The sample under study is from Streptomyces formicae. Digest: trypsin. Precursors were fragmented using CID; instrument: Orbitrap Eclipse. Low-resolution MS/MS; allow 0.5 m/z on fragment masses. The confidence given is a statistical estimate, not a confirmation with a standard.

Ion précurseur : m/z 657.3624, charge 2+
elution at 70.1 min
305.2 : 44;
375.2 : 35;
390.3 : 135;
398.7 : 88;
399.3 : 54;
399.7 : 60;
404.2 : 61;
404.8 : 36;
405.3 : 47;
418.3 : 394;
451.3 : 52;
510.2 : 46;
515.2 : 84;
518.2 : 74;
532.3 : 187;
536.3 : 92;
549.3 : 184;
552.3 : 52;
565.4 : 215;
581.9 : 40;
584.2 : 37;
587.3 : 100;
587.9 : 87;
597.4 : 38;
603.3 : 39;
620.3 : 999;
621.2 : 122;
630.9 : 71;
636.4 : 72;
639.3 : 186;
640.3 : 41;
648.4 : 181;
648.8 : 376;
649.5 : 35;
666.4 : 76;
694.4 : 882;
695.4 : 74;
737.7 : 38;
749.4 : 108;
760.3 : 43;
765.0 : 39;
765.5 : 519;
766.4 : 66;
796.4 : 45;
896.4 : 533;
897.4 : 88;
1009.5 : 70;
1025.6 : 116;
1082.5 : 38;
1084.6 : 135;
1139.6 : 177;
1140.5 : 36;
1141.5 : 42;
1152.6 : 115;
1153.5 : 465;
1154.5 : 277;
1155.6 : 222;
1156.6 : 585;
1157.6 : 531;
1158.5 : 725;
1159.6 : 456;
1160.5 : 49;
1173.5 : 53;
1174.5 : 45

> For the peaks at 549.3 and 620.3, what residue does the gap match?
The two peaks differ by 71.0; this matches alanine (A), residue mass 71.0.

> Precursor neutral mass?
1312.710 Da, the result of (m/z minus 1.00728) times 2.

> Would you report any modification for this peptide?
Yes, it carries a TMTpro tag on the N-terminus.

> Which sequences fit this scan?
{"(tmtpro)-LFEAPYNR": 0.99}

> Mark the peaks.
549.3 -> y4, 620.3 -> y5, 749.4 -> y6, 375.2 -> y6++, 896.4 -> y7, 418.3 -> b1, 565.4 -> b2, 694.4 -> b3, 765.5 -> b4, 1025.6 -> b6, 1139.6 -> b7, 532.3 -> y4-NH3, 603.3 -> y5-NH3, 390.3 -> a1, 666.4 -> a3, 648.8 -> prec-H2O++, 621.2 -> y5 13C, 695.4 -> b3 13C, 766.4 -> b4 13C, 897.4 -> y7 13C, 1140.5 -> b7 13C

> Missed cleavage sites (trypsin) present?
There are none.

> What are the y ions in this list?
y4, y5, y6 and y7.

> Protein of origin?
Transcriptional regulator, LacI family (KY5_3794, A0A291QB00), residues 220 to 227.

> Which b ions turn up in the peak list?
b1, b2, b3, b4, b6 and b7.